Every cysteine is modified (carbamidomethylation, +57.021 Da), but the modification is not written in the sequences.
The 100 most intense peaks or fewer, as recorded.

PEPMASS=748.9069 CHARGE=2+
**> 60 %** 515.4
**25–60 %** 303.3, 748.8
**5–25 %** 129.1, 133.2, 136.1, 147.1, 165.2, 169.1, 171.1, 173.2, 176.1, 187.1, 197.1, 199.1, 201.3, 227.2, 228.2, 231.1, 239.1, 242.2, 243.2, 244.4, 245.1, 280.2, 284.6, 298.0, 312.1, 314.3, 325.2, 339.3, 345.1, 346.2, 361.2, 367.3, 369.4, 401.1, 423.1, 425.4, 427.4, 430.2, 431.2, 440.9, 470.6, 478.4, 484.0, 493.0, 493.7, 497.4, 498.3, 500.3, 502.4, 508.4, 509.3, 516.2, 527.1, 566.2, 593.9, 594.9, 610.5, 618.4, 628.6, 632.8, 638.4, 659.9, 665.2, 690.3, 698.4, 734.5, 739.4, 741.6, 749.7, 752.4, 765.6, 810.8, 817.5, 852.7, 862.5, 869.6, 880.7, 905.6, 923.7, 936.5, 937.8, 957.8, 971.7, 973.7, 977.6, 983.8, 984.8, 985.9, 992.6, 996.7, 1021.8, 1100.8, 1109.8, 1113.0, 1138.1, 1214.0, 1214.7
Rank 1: GLLTENQLLPDQR - 99%
Mods: none; Chemical formula: C64H109N19O22; Matched intensity: 29%; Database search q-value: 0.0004; From protein: CHAD domain-containing protein (DR_2614, Q9RR82); Taxon: Deinococcus radiodurans; Residues the ladder does not order: G1-L2, N6-Q7, P10-D11, Q12-R13
Peak labels: 303.3 is y2, 515.4 is y4, 741.6 is y6, 983.8 is y8, 1113.0 is y9, 1214.0 is y10, 171.1 is b2, 367.3 is b4-18, 739.4 is b7-17, 628.6 is y5 or b6, 852.7 is b8-17 or y7-17, 869.6 is y7 or b8

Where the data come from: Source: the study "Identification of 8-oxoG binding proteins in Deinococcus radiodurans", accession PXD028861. The biological source of the sample is Deinococcus radiodurans R1 = ATCC 13939 = DSM 20539. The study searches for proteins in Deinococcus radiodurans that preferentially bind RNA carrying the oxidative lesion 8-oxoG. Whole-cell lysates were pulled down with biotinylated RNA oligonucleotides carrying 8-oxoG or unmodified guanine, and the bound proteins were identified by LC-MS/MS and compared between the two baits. Recorded for this sample: strain: R1 (ATCC 13939); material: whole-cell lysate; genotype: wild type; treatment: 8-oxoG-modified RNA bait; medium: TGY; time: harvested at OD600 0.8; extract: RNA affinity pull-down eluate. Proteolysis was carried out with trypsin. Fragmented by HCD. Fragment masses are of low resolution, good to about 0.5 m/z.